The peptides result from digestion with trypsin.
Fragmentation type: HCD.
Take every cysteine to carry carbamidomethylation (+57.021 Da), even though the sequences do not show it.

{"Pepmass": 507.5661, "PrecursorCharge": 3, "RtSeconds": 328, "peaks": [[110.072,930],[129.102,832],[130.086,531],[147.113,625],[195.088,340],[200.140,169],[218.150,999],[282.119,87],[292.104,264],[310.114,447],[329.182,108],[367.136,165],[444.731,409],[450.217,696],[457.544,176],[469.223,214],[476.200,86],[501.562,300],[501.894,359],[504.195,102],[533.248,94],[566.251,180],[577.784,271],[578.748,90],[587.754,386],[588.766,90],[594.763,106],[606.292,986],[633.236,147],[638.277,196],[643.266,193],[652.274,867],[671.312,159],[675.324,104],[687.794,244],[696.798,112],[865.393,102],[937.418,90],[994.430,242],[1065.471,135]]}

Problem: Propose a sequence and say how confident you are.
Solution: DGHGHEGRAAGEEAK
Assignment confidence: 99%

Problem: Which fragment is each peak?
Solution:
immonium H	110.07
y1-H2O	129.10
y1-NH3	130.09
y1	147.11
internal GH	195.09
y2-H2O	200.14
y2	218.15
a3	282.12
b3-H2O	292.10
b3	310.11
y3-H2O	329.18
b4	367.14
y9 2+	444.73
y13 3+	450.22
y14 3+	469.22
a5	476.20
prec-H2O 3+	501.56
prec-NH3 3+	501.89
b5	504.20
y11 2+	577.78
b12-H2O 2+	578.75
b12 2+	587.75
y12 2+	606.29
b6	633.24
b13-H2O 2+	643.27
b13 2+	652.27
b14 2+	687.79